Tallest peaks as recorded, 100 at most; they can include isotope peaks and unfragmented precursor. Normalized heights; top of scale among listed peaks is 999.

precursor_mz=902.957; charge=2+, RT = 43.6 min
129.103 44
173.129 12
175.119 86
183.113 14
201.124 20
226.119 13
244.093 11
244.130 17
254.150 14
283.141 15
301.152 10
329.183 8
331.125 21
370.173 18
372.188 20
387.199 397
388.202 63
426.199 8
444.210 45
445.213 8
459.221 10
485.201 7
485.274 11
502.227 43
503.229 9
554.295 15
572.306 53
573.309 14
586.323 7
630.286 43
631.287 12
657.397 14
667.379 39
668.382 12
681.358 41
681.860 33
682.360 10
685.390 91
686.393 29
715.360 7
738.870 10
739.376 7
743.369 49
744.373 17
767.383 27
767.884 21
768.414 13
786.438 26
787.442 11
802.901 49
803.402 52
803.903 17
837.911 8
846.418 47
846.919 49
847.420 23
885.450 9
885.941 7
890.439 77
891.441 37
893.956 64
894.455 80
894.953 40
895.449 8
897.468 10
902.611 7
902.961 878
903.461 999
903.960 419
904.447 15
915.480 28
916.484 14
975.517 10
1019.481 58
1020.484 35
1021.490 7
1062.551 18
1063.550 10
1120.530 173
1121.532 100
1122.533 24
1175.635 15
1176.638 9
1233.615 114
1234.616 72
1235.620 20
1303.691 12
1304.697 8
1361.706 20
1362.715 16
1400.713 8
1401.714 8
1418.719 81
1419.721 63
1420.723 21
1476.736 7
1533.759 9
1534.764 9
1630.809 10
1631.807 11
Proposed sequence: LSAGDKLTEFLQDPDR
Match probability: 0.99
Formula: C78H125N21O28 | Monoisotopic mass: 1803.9003 Da | Bond coverage: 14 of 15 | Order not shown by the fragments: P14-D15
Identified fragments: [(173.13, "a(2)"), (175.12, "y(1)"), (183.11, "b(2)-H2O"), (201.12, "b(2)"), (244.09, "internal-QD"), (244.13, "internal-DK"), (254.15, "b(3)-H2O"), (301.15, "internal-GDK"), (329.18, "b(4)"), (331.13, "internal-SAGD"), (370.17, "y(3)-NH3"), (372.19, "internal-AGDK"), (387.20, "y(3)"), (388.20, "y(3) isotope"), (426.20, "b(5)-H2O"), (444.21, "b(5)"), (445.21, "b(5) isotope"), (485.20, "y(4)-NH3"), (502.23, "y(4)"), (503.23, "y(4) isotope"), (554.30, "b(6)-H2O"), (572.31, "b(6)"), (573.31, "b(6) isotope"), (630.29, "y(5)"), (631.29, "y(5) isotope"), (657.40, "a(7)"), (667.38, "b(7)-H2O"), (668.38, "b(7)-H2O isotope"), (681.36, "y(11)++"), (681.86, "y(11)++ isotope"), (682.36, "y(11)++ 2nd isotope"), (685.39, "b(7)"), (686.39, "b(7) isotope"), (738.87, "y(12)++"), (739.38, "y(12)++ isotope"), (743.37, "y(6)"), (744.37, "y(6) isotope"), (767.38, "y(13)++"), (767.88, "y(13)++ isotope"), (786.44, "b(8)"), (787.44, "b(8) isotope"), (802.90, "y(14)++"), (803.40, "y(14)++ isotope"), (803.90, "y(14)++ 2nd isotope"), (837.91, "y(15)-NH3++"), (846.42, "y(15)++"), (846.92, "y(15)++ isotope"), (847.42, "y(15)++ 2nd isotope"), (890.44, "y(7)"), (891.44, "y(7) isotope"), (893.96, "precursor-H2O++"), (894.46, "precursor-NH3++"), (894.95, "precursor-NH3++ isotope"), (895.45, "precursor-NH3++ 2nd isotope"), (897.47, "b(9)-H2O"), (902.96, "precursor++"), (903.46, "precursor++ isotope"), (903.96, "precursor++ 2nd isotope"), (915.48, "b(9)"), (916.48, "b(9) isotope"), (1019.48, "y(8)"), (1020.48, "y(8) isotope"), (1021.49, "y(8) 2nd isotope"), (1062.55, "b(10)"), (1063.55, "b(10) isotope"), (1120.53, "y(9)"), (1121.53, "y(9) isotope"), (1122.53, "y(9) 2nd isotope"), (1175.64, "b(11)"), (1176.64, "b(11) isotope"), (1233.62, "y(10)"), (1234.62, "y(10) isotope"), (1235.62, "y(10) 2nd isotope"), (1303.69, "b(12)"), (1304.70, "b(12) isotope"), (1361.71, "y(11)"), (1362.72, "y(11) isotope"), (1400.71, "b(13)-H2O"), (1401.71, "b(13)-H2O isotope"), (1418.72, "b(13)"), (1419.72, "b(13) isotope"), (1420.72, "b(13) 2nd isotope"), (1476.74, "y(12)"), (1533.76, "y(13)"), (1534.76, "y(13) isotope"), (1630.81, "b(15)"), (1631.81, "b(15) isotope")]

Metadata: Sample from Homo sapiens. The proteins had been digested by trypsin. MS/MS fragmentation: HCD.